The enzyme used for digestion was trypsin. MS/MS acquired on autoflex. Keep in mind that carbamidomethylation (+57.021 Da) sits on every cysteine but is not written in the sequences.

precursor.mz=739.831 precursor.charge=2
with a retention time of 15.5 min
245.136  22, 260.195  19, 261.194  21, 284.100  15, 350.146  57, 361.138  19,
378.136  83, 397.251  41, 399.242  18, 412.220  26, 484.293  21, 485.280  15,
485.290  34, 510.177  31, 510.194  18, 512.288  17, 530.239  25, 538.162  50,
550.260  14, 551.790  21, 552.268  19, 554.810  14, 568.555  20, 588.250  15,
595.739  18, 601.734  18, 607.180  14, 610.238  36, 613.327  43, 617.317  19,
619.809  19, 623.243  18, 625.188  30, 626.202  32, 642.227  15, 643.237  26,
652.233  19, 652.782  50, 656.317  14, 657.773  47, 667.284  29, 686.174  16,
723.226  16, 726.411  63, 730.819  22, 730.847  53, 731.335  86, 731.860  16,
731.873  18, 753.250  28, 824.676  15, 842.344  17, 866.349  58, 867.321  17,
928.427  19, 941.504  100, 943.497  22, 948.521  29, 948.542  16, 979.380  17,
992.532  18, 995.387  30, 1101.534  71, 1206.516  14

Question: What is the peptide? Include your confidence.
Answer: (-17.03)-QEHCSQLESHLK
Match confidence: 0.99
Also possible: n/a

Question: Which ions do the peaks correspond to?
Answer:
260.195 y(2)
350.146 a(3)
378.136 b(3)
397.251 y(3)
484.293 y(4)
510.177 a(4)
538.162 b(4)
601.734 b(10)-NH3++
610.238 b(10)++
613.327 y(5)
619.809 y(10)++
657.773 b(11)-H2O++
726.411 y(6)
730.819 precursor-H2O++
731.335 precursor-NH3++
753.250 b(6)
866.349 b(7)
941.504 y(8)
995.387 b(8)
1101.534 y(9)